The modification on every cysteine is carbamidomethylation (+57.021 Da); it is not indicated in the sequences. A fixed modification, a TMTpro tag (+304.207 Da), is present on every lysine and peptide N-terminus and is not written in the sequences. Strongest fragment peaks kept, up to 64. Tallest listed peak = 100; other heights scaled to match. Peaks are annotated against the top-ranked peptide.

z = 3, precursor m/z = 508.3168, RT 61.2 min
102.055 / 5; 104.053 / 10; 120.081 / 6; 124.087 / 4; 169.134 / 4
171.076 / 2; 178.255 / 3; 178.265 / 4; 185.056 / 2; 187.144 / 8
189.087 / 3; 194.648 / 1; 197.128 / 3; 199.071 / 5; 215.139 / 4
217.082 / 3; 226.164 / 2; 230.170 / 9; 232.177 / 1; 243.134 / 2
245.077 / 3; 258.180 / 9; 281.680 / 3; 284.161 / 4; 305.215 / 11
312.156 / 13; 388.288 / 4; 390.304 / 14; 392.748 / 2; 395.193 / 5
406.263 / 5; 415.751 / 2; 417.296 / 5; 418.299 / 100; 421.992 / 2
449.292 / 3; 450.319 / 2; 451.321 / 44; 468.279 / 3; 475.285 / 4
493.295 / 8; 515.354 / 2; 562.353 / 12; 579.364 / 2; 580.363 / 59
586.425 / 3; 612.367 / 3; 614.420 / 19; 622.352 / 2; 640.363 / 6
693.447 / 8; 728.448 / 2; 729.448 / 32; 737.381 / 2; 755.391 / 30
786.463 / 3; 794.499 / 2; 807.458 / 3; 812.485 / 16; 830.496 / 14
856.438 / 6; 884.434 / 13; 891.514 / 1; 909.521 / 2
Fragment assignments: 451.321 (y1); 226.164 (y1++); 580.363 (y2); 693.447 (y3); 794.499 (y4); 909.521 (y5); 418.299 (b1); 515.354 (b2); 614.420 (b3); 729.448 (b4); 830.496 (b5); 562.353 (y2-H2O); 281.680 (y2-H2O++); 891.514 (y5-H2O); 812.485 (b5-H2O); 390.304 (a1); 586.425 (a3); 169.134 (int. PV-CO); 187.144 (int. TL-CO); 189.087 (int. DT-CO); 197.128 (int. PV); 199.071 (int. DT-H2O); 215.139 (int. TL); 217.082 (int. DT); 243.134 (int. LE); 312.156 (int. PVD); 102.055 (imm E); 305.215 (whole tag)
Call: IPVDTLEK
Match confidence: 0.99
Modified residues: only the fixed ones
Formula: C57[13C]14H121N11[15N]4O20
Monoisotopic mass: 1521.9263 Da
Error: +1.5 ppm
Backbone bonds with an ion: 7 of 7
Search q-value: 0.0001
Protein match: Complex I assembly factor ACAD9, mitochondrial (Acad9, Q8JZN5)
Residues: 97-104
Species: Mus musculus
Precursor neutral mass: 1521.929 Da

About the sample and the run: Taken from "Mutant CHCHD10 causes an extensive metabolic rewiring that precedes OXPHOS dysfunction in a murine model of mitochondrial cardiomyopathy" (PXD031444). The sample material stems from Mus musculus. Conditions of this sample: material: heart. The protease here was trypsin. Spectra were recorded on Orbitrap Fusion Lumos using HCD fragmentation.